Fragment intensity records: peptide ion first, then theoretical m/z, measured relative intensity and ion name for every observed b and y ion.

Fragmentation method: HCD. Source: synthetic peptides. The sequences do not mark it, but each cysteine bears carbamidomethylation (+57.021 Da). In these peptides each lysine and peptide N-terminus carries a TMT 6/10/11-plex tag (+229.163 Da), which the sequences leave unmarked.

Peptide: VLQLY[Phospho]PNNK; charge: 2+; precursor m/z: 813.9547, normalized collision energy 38
329.239	90	b1
351.211	3	y4^2+
376.276	40	y1
442.323	56	b2
490.319	20	y2
570.381	64	b3
604.362	7	y3
683.465	41	b4
701.414	100	y4
926.495	28	b5
944.444	12	y5
1057.528	8	y6
1137.591	2	b7
1251.634	3	b8
1298.671	7	y8

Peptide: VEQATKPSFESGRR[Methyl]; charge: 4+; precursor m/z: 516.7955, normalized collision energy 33
189.135	30	y1
201.632	7	y3^2+
245.148	97	y4^2+
309.670	6	y5^2+
329.239	9	b1
383.204	4	y6^2+
402.257	5	y3
458.281	19	b2
469.935	5	y10^3+
475.246	29	y8^2+
489.289	11	y4
493.614	6	y11^3+
536.300	18	y12^3+
558.345	100	b6^2+
579.314	32	y13^3+
586.340	22	b3
618.332	8	y5
626.016	17	b13^3+
650.387	11	b8^2+
653.875	6	y9^2+
657.377	12	b4
723.922	8	b9^2+
739.917	6	y11^2+
788.443	41	b10^2+
949.485	9	y8

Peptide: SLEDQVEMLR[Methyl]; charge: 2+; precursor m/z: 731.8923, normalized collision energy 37
189.135	100	y1
302.219	11	y2
317.202	20	b1
430.286	10	b2
433.259	17	y3
559.329	10	b3
661.370	5	y5
674.356	38	b4
789.429	28	y6
802.414	32	b5
901.483	13	b6
904.456	9	y7
1030.525	30	b7
1033.498	7	y8
1146.582	10	y9
1161.566	15	b8
1274.650	5	b9

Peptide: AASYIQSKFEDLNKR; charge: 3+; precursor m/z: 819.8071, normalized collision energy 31
175.119	24	y1
301.207	25	b1
323.714	2	y3^2+
372.244	16	b2
380.256	76	y4^2+
437.769	14	y5^2+
459.276	12	b3
532.377	2	y2
575.825	4	y7^2+
622.340	14	b4
646.420	2	y3
654.390	18	b8^2+
727.924	8	b9^2+
735.424	10	b5
754.453	6	y8^2+
759.504	55	y4
792.445	16	b10^2+
797.969	16	y9^2+
849.959	71	b11^2+
861.999	10	y10^2+
863.482	6	b6
874.531	8	y5
906.501	4	b12^2+
918.541	6	y11^2+
963.522	4	b13^2+
1000.073	6	y12^2+
1003.573	4	y6
1043.589	16	y13^2+
1079.107	20	y14^2+
1142.151	27	b14^2+
1150.642	100	y7
1698.910	2	b11